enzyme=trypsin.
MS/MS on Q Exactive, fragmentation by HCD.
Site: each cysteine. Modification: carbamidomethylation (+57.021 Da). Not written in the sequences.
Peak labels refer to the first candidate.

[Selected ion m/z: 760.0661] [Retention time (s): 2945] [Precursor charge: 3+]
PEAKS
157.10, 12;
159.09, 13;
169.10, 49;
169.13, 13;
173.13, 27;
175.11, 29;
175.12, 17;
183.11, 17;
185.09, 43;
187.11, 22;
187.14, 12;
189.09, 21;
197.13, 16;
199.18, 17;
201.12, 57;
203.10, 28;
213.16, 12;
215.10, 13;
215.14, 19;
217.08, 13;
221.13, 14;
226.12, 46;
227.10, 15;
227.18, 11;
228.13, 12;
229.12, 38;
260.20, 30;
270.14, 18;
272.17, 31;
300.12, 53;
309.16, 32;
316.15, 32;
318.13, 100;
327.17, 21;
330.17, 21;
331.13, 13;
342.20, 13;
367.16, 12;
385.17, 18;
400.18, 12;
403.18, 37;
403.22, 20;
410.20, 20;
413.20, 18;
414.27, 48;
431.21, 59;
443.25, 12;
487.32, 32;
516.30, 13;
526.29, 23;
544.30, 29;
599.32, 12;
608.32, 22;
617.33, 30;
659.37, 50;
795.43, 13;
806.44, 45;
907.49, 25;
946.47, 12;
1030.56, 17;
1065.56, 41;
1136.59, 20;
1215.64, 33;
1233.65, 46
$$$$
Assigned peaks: 318.13 b3 | 431.21 b4 | 201.12 internal LS | 300.12 b3-H2O | 659.37 y6 | 169.10 internal PA | 226.12 internal PAG | 1233.65 y12 | 806.44 y7 | 185.09 b2-H2O | 1065.56 y10 | 229.12 internal DL | 403.18 internal STVD | 1215.64 y12-H2O | 316.15 internal TVD | 487.32 y4 | 617.33 y12^2 | 260.20 y2 | 175.11 a2 | 544.30 b5 | 203.10 b2 | 173.13 internal LS-CO | 907.49 y8 | 526.29 b5-H2O | 608.32 y12-H2O^2 | 187.11 internal VD-CO | 330.17 internal TDL | 189.09 internal ST | 327.17 internal PAGT | 403.22 a4 | 1136.59 y11 | 413.20 b4-H2O | 199.18 internal LL-CO | 183.11 internal LS-H2O | 197.13 internal VP | 215.10 internal VD | 342.20 internal DLL | 217.08 internal TD | 516.30 a5 | 169.13 internal VP-CO | 443.25 internal TDLL | 187.14 y3^2 | 400.18 internal GDNL | 946.47 b9 | 228.13 internal NL | 227.18 internal LL
Candidates, best first: {"TTDLLSTVDVPAGTTFGDNLLK": "almost certain"}
Chemical formula: C100H164N24O36
Matched intensity: 80%
Bonds covered: 14 of 21
Observed mass: 2277.176 Da
Order not shown by the fragments: S6-D9, G13-T14, G17-D18, L21-K22